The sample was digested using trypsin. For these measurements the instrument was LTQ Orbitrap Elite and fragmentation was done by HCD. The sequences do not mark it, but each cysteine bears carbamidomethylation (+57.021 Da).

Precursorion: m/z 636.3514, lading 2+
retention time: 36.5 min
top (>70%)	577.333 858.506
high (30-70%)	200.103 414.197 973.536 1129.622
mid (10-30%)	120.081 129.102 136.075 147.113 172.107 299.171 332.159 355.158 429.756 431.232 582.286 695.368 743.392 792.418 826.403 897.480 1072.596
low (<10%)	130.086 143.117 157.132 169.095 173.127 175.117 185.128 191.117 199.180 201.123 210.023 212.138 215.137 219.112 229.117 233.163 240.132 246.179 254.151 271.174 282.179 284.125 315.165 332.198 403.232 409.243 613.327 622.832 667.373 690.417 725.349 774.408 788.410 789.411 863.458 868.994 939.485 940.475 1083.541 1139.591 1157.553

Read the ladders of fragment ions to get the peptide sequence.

Precursor at m/z 636.3514 and 2+, hence neutral mass 1270.688 Da.

The y-ion series, read from the C-terminus, with a start of 19.018 (water plus a proton):
y1 147.113: +128.095 = K
y2 246.179: +99.066 = V
y3 409.243: +163.064 = Y
y5 577.333: +168.090 = a gap that fits A + P (order open)
y6 690.417: +113.084 = L/I
y8 858.506: +168.089 = a gap that fits A + P (order open)
y9 973.536: +115.030 = D
y10 1072.596: +99.060 = V
y11 1129.622: +57.026 = G
What is left from the last y ion to MH+: 142.07 = maybe A + A

b series from the N-terminal end, starting value H+ (1.007):
b? 200.103: +199.096 = a gap that fits A + Q (order open)
b? 299.171: +99.068 = V
b? 414.197: +115.026 = D
b? 582.286: +168.089 = a gap that fits A + P (order open)
b? 695.368: +113.082 = L/I
b? 792.418: +97.050 = P
b? 863.458: +71.040 = A
The gap from the last b ion to the whole peptide (MH+, less water) is 390.23, which corresponds to an unread stretch

These steps get as far as <142.07>GVD<168.089>LPAYVK, leaving the gaps open. Mass does not tell L from I, so L stands for either.

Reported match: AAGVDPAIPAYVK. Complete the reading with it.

AA accounts for the 142.07 gap (calc. 142.074).
PA accounts for the 168.089 gap (calc. 168.090).
Calculated mass 1270.692 Da; observed 1270.688 Da.

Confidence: secure
Ion assignments:
147.113: y1
246.179: y2
409.243: y3
577.333: y5
690.417: y6
858.506: y8
429.756: y8(2+)
973.536: y9
1072.596: y10
1129.622: y11
200.103: b3
299.171: b4
414.197: b5
582.286: b7
695.368: b8
792.418: b9
863.458: b10
129.102: y1-18
130.086: y1-17
774.408: b9-18
172.107: a3
271.174: a4
667.373: a8
157.132: int AI-28
169.095: int PA
185.128: int AI
282.179: int PAI
284.125: int DPA
332.159: int PAY
136.075: imm(Y)